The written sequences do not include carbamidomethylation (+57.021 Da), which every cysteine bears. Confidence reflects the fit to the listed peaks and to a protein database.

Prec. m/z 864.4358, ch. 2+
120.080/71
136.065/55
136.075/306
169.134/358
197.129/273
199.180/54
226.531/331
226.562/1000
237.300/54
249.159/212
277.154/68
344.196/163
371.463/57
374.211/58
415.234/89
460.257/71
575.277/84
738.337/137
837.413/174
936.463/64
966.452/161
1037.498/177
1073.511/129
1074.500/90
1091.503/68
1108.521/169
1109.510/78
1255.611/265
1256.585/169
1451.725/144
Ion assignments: 460.26 y4; 575.28 y5 +D; 738.34 y6 +Y; 837.41 y7 +V; 966.45 y8 +E; 1037.50 y9 +A; 1108.52 y10 +A; 1255.61 y11 +F; 1451.73 y13 +PV; 277.15 b2 +YI; 374.21 b3 +P; 1091.50 y10-NH3; 249.16 a2; 169.13 int PV-CO; 197.13 int PV; 344.20 int PVF; 415.23 int PVFA; 120.08 imm(F); 136.08 imm(Y)
Peptide: YIPVFAAEVYDQNAK
Confidence: 99%
Mods: none
Share of listed intensity explained: 59%
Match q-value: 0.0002
Order not shown by the fragments: Y1-I2, Q12-K15

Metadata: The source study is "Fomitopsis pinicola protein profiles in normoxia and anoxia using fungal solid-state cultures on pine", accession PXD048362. The material is from Fomitopsis pinicola. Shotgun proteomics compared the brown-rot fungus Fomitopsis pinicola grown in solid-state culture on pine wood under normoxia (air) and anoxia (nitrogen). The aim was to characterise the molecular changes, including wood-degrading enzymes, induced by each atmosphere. The peptides come from proteins digested with trypsin. Data acquired on Orbitrap Exploris 480.